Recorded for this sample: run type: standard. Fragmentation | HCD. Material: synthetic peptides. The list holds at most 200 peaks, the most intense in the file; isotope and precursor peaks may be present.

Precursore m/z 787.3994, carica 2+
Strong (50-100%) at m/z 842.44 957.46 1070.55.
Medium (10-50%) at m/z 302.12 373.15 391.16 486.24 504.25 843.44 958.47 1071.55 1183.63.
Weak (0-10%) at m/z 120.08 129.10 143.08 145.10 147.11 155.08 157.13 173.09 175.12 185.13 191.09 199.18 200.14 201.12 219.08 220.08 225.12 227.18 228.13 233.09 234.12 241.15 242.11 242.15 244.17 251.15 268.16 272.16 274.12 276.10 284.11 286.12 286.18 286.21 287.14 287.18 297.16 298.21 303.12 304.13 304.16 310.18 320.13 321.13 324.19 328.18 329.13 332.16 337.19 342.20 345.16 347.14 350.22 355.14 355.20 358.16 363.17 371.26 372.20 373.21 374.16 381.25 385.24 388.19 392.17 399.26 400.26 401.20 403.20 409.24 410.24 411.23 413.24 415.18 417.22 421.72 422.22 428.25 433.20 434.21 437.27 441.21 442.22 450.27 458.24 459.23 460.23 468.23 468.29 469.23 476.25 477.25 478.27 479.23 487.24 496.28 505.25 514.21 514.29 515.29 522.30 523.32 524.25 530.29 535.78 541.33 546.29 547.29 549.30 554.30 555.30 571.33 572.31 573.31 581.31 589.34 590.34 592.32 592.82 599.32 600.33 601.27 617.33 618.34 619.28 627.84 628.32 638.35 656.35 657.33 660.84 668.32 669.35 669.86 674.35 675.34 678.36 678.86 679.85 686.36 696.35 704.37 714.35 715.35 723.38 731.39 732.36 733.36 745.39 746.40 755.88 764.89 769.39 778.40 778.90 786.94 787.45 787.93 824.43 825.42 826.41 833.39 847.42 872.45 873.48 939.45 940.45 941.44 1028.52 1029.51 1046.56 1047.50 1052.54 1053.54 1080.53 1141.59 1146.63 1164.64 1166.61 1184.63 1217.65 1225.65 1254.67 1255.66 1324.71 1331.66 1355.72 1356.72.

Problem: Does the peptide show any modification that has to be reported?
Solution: No, nothing to report.

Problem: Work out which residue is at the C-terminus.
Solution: Arginine, i.e. R.

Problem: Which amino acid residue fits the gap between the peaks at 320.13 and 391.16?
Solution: Taking the difference yields 71.03, in agreement with alanine (A), residue mass 71.04.

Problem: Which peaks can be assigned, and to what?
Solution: internal TA-CO at 145.10; internal TA-H2O at 155.08; internal AL-CO at 157.13; internal TA at 173.09; y1 at 175.12; internal AL at 185.13; a2 at 191.09; internal LL-CO at 199.18; b2 at 219.08; b2 13C at 220.08; internal LL at 227.18; internal MT at 233.09; internal QI at 242.15; internal TAL-H2O at 268.16; internal MTA-H2O at 286.12; internal TAL at 286.18; internal TAL 13C at 287.18; internal PAQ at 297.16; internal ALL at 298.21; b3-H2O at 302.12; b3-H2O 13C at 303.12; internal MTA at 304.13; y2 at 304.16; b3 at 320.13; b3 13C at 321.13; internal LLD at 342.20; a4 at 363.17; b4-H2O at 373.15; b4-H2O 13C at 374.16; b4 at 391.16; b4 13C at 392.17; internal TALL at 399.26; internal PAQI at 410.24; internal ALLD at 413.24; internal MTAL at 417.22; y7 2+ at 421.72; y7 2+ 13C at 422.22; y3 at 433.20; y3 13C at 434.21; a5 at 476.25; a5 13C at 477.25; y8 2+ at 479.23; b5-H2O at 486.24; b5-H2O 13C at 487.24; b5 at 504.25; b5 13C at 505.25; y9 2+ at 535.78; y4 at 546.29; y4 13C at 547.29; a6 at 589.34; a6 13C at 590.34; y10 2+ at 592.32; y10 2+ 13C at 592.82; b6-H2O at 599.32; b6-H2O 13C at 600.33; b6 at 617.33; b6 13C at 618.34; y11 2+ at 627.84; internal PAQIEE at 668.32; y12-H2O 2+ at 669.35; y12-H2O 2+ 13C at 669.86; y5 at 674.35; y12 2+ at 678.36; y12 2+ 13C at 678.86; a7 at 704.37; b7-H2O at 714.35; b7-H2O 13C at 715.35; b7 at 732.36; b7 13C at 733.36; y6 at 745.39; y6 13C at 746.40; parent-H2O 2+ at 778.40; parent-H2O 2+ 13C at 778.90; y7-H2O at 824.43; y7 at 842.44; y7 13C at 843.44; y8-H2O at 939.45; y8 at 957.46; y8 13C at 958.47; y9-H2O at 1052.54; y9-H2O 13C at 1053.54; y9 at 1070.55; y9 13C at 1071.55; b11 at 1141.59; y10-NH3 at 1166.61; y10 at 1183.63; y10 13C at 1184.63; y11 at 1254.67; y12 at 1355.72; y12 13C at 1356.72

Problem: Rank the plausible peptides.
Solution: SMTALLDPAQIEER - 99%
Further peaks fit a co-eluting peptide: LHVTALDYLAPYAK [z=2] - y1 at 147.11; b2 at 251.15; b3 at 350.22; y4 at 478.27; b5 at 522.30; y5 at 549.30; y11 at 1225.65; y12 at 1324.71